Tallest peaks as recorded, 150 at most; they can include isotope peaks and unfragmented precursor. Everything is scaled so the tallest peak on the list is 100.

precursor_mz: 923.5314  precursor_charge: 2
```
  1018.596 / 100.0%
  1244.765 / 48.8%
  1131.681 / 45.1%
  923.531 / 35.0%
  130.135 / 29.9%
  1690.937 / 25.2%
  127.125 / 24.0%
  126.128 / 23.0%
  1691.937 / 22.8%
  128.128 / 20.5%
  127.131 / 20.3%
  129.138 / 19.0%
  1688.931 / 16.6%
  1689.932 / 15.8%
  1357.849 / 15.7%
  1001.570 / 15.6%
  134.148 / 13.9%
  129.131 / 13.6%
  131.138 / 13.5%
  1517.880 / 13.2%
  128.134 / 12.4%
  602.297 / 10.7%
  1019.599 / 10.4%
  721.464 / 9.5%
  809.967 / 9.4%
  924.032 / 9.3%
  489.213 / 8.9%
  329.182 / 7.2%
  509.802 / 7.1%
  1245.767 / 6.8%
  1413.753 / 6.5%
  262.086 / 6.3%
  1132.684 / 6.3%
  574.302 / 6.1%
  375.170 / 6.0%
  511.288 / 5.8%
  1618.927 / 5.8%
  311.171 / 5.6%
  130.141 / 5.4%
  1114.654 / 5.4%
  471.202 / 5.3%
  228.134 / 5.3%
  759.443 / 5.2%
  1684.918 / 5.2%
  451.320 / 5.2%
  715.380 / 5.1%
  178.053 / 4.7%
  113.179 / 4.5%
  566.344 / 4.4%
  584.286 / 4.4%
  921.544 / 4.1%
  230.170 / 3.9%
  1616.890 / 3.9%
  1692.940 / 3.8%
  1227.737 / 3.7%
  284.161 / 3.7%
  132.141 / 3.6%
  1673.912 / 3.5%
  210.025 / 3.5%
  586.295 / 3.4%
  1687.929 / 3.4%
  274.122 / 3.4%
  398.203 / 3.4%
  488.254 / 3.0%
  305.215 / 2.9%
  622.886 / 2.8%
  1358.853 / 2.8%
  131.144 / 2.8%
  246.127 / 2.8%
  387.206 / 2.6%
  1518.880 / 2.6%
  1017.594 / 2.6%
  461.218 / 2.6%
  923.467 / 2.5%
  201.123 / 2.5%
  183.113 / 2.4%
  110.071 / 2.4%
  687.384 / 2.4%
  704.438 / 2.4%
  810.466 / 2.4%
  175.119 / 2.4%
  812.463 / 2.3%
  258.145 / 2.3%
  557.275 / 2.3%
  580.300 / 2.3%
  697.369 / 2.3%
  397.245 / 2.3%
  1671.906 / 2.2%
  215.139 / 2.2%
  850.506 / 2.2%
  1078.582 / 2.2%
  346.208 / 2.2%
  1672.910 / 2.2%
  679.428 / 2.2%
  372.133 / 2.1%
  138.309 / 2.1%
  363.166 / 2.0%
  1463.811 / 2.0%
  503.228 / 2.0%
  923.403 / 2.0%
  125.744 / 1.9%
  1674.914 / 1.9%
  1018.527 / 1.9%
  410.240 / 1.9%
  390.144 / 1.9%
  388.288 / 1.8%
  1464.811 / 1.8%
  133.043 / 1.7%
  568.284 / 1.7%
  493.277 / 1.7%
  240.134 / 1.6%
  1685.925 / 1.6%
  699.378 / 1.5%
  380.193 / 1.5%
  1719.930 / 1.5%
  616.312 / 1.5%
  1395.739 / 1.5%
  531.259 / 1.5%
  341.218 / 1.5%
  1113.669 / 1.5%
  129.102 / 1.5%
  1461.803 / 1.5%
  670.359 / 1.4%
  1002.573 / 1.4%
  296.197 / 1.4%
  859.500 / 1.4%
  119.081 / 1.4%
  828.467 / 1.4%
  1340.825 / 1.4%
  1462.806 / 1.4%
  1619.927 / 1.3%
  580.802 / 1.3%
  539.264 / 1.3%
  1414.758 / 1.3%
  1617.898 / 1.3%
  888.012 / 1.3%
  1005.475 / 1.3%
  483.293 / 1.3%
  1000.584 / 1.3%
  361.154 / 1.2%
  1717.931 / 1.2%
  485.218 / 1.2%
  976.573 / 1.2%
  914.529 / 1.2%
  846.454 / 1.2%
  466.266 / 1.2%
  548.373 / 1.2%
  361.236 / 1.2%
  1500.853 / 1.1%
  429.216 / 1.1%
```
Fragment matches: 451.320 y1, 721.464 y3, 850.506 y4, 921.544 y5, 1018.596 y6, 1131.681 y7, 566.344 y7²⁺, 1244.765 y8, 622.886 y8²⁺, 1357.849 y9, 679.428 y9²⁺, 1517.880 y10, 759.443 y10²⁺, 1618.927 y11, 809.967 y11²⁺, 859.500 y12²⁺, 888.012 y13²⁺, 228.134 b3, 329.182 b4, 489.213 b5, 602.297 b6, 715.380 b7, 828.467 b8, 1395.739 b13, 704.438 y3-NH3, 1000.584 y6-H2O, 1001.570 y6-NH3, 1113.669 y7-H2O, 1114.654 y7-NH3, 1227.737 y8-NH3, 1340.825 y9-NH3, 1500.853 y10-NH3, 311.171 b4-H2O, 471.202 b5-H2O, 584.286 b6-H2O, 697.369 b7-H2O, 461.218 a5, 574.302 a6, 687.384 a7, 914.529 prec-H2O²⁺, 923.531 prec²⁺, 183.113 int VT-H2O, 201.123 int VT, 240.134 int GVT-H2O, 246.127 int C(cam)I-CO, 258.145 int GVT, 262.086 int TC(cam), 274.122 int C(cam)I, 361.154 int VTC(cam), 375.170 int TC(cam)I, 387.206 int C(cam)II, 488.254 int TC(cam)II, 568.284 int PAENR, 133.043 imm. C(cam), 305.215 tag ion, 126.128 tag reporter, 127.125 tag reporter, 127.131 tag reporter, 128.128 tag reporter, 128.134 tag reporter, 129.131 tag reporter, 129.138 tag reporter, 130.135 tag reporter, 130.141 tag reporter, 131.138 tag reporter, 131.144 tag reporter, 132.141 tag reporter, 134.148 tag reporter, 810.466 y11²⁺+i, 924.032 prec²⁺+i, 1002.573 y6-NH3+i, 1019.599 y6+i, 1132.684 y7+i, 1245.767 y8+i, 1358.853 y9+i, 1518.880 y10+i, 1619.927 y11+i
Proposed peptide: AGVTC(cam)IILPAENRK(tmtpro)
Confidence: 0.99
Molecular formula: C74[13C]7H141N21[15N]2O23S | Error: +0.8 ppm | Intensity explained: 74% | Organism: Mus musculus

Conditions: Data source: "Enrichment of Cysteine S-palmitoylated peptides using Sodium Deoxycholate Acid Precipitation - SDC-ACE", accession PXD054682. The study covers Acyrthosiphon pisum and Mus musculus. Sample conditions: material: tissue membrane protein fraction (pooled TMT mix of six tissues); tmt channels: kidney, heart, brain, liver, brown adipose tissue, white adipose tissue (2 replicates each), tissue mixture; extract: SDC-ACE enriched de-palmitoylated peptides; method: TMTpro labelling, high pH RP fractionation, Orbitrap Exploris 480, HCD; fraction: high pH fraction 04. Digestion was done with trypsin. Ion dissociation was performed by HCD.